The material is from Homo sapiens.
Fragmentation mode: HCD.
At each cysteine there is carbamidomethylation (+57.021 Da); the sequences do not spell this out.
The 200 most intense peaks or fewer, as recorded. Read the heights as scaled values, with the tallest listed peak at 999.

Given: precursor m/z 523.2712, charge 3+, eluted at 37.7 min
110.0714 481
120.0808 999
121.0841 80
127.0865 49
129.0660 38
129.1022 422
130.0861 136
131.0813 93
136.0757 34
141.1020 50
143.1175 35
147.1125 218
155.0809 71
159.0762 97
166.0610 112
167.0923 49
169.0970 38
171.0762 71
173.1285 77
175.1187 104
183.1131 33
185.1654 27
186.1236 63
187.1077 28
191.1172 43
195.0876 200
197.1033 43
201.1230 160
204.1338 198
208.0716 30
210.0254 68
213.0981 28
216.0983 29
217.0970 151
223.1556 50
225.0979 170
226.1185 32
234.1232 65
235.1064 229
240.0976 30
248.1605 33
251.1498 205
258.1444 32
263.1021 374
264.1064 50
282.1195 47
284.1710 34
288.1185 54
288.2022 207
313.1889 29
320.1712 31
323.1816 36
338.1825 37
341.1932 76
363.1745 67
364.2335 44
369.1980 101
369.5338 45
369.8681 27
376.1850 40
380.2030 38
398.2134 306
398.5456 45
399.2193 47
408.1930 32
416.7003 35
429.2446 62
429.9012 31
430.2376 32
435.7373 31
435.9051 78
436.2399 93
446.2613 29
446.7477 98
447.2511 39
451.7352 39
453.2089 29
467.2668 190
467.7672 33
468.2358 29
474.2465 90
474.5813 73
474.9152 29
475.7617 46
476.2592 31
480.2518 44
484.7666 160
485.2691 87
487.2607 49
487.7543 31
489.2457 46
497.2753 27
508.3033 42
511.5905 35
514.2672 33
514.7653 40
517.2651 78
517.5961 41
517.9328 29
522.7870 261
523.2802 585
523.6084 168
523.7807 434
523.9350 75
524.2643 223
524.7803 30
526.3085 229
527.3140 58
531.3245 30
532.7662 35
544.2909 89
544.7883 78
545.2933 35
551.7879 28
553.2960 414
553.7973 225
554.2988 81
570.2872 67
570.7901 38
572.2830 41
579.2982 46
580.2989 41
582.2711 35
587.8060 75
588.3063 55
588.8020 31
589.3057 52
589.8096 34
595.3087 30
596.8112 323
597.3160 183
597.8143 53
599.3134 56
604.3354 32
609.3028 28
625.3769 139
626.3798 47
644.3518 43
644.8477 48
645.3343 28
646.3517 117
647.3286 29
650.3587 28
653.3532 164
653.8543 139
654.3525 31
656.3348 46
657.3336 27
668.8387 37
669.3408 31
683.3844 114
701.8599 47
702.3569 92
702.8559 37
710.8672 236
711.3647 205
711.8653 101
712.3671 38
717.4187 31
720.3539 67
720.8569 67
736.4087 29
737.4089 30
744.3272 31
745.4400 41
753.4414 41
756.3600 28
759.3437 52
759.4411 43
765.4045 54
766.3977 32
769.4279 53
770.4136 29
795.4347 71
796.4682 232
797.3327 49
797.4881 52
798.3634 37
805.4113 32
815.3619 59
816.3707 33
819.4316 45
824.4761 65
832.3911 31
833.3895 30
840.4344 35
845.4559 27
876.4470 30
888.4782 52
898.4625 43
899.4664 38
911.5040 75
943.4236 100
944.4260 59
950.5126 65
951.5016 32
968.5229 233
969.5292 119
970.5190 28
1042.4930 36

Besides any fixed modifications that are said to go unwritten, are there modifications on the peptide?
No reportable modification.

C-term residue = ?
K, that is, lysine.

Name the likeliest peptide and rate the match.
FDLSHGSAQVKGHGK, secure

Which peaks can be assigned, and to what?
y1 147.11; y2 204.13; y3 341.19; y4 398.21; y5 526.31; y6 625.38; y6++ 313.19; y7 753.44; y8 824.48; y9 911.50; y10 968.52; y10++ 484.77; y11++ 553.30; y12++ 596.81; y13++ 653.35; y13+++ 435.91; y14++ 710.87; y14+++ 474.25; b2 263.10; b3 376.19; b7 744.33; b8 815.36; b9 943.42; b10 1042.49; y1-H2O 129.10; y1-NH3 130.09; y2-H2O 186.12; y2-NH3 187.11; y3-H2O 323.18; y4-H2O 380.20; y7-NH3 736.41; y10-H2O 950.51; y10-NH3 951.50; y10-H2O++ 475.76; y11-H2O++ 544.29; y12-H2O++ 587.81; y13-H2O++ 644.35; y14-H2O++ 701.86; b5-H2O 582.27; a2 235.11; prec-H2O+++ 517.27; SA-CO internal 131.08; SA internal 159.08; HG-CO internal 167.09; LS-CO internal 173.13; LS-H2O internal 183.11; HG internal 195.09; SH-CO internal 197.10; LS internal 201.12; GSA internal 216.10; SH internal 225.10; SHG-H2O internal 264.11; SHG internal 282.12; LSH-H2O internal 320.17; LSH internal 338.18; DLSH internal 453.21; H immonium 110.07; F immonium 120.08; F immonium iso1 121.08; y4 iso1 399.22; y13+++ iso1 436.24; y14+++ iso1 474.58; y14+++ iso2 474.92; y10-H2O++ iso1 476.26; y10++ iso1 485.27; prec-H2O+++ iso1 517.60; prec-H2O+++ iso2 517.93; y5 iso1 527.31; y11-H2O++ iso1 544.79; y11-H2O++ iso2 545.29; y11++ iso1 553.80; y11++ iso2 554.30; y12-H2O++ iso1 588.31; y12++ iso1 597.32; y12++ iso2 597.81; y6 iso1 626.38; y13-H2O++ iso1 644.85; y13++ iso1 653.85; y13++ iso2 654.35; y14++ iso1 711.36; y14++ iso2 711.87; y14++ iso3 712.37; b8 iso1 816.37; b9 iso1 944.43; y10 iso1 969.53